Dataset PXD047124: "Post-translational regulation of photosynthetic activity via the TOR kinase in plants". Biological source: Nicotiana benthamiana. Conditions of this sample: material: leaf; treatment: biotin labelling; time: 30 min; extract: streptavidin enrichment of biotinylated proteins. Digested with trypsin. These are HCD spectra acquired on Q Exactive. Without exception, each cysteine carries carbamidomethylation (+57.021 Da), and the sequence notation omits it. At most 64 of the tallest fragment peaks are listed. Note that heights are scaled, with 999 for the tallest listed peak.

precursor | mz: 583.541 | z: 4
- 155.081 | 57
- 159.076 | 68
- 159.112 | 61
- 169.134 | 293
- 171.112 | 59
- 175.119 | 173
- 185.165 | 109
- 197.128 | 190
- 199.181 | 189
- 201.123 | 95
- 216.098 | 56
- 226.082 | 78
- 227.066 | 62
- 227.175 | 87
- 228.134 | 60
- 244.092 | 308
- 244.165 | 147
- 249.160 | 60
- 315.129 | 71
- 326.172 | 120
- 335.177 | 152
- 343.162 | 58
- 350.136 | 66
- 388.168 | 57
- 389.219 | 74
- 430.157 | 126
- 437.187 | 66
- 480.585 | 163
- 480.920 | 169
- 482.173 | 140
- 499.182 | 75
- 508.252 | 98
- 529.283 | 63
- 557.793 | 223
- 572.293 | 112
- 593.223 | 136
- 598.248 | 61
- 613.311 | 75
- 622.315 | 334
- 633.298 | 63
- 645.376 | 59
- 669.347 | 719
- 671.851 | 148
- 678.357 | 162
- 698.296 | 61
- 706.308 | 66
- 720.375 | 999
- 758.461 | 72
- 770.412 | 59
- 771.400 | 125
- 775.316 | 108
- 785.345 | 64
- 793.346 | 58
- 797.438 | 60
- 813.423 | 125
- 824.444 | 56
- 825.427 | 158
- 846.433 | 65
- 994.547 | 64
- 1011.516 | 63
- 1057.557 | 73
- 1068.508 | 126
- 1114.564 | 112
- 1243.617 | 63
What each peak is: 175.119 is y1+ +R; 572.293 is y4+ +PHY; 669.347 is y5+ +P; 335.177 is y5++; 797.438 is y6+ +K; 1057.557 is y8+ +PY; 529.283 is y8++; 557.793 is y9++ +G; 1243.617 is y10+ +E; 622.315 is y10++; 671.851 is y11++ +V; 720.375 is y12++ +P; 480.585 is y12+++; 813.423 is y14++ +SV; 244.092 is b2+ +DQ; 315.129 is b3+ +A; 430.157 is b4+ +D; 593.223 is b5+ +Y; 706.308 is b6+ +I; 613.311 is y10-H2O++; 226.082 is b2-H2O+; 227.066 is b2-NH3+; 216.098 is a2+; 155.081 is internal GP; 169.134 is internal VP-CO; 197.128 is internal VP; 201.123 is internal IS; 326.172 is internal PVE; 350.136 is internal ADY; 389.219 is internal PYK; 480.920 is y12+++ M+1
Peptide candidates:
1. DQADYISVPVEGPYKPPHYR [almost certain, 99%]
Formula: C107H155N27O32
Theoretical neutral mass: 2330.1331 Da
Cleavages seen: 14 of 19
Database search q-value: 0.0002
Precursor neutral mass: 2330.135 Da